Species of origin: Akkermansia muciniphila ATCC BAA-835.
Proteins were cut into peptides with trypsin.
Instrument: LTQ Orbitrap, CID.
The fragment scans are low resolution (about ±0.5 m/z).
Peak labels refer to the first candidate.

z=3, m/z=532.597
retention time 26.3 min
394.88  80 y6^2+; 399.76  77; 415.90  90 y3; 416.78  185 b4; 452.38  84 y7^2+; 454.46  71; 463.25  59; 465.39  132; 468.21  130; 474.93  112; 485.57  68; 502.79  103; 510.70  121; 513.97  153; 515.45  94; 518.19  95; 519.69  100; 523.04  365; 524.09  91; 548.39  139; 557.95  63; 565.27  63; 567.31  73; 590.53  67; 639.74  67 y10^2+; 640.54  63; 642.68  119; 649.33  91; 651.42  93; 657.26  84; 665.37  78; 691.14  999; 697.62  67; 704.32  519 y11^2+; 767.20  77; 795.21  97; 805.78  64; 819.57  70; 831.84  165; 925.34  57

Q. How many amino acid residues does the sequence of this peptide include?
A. The peptide has 13 residues.

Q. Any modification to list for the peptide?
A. No, nothing to report.

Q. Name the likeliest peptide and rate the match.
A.
  GMEVIYDEENLKR (very strong)

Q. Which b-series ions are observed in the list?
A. b4.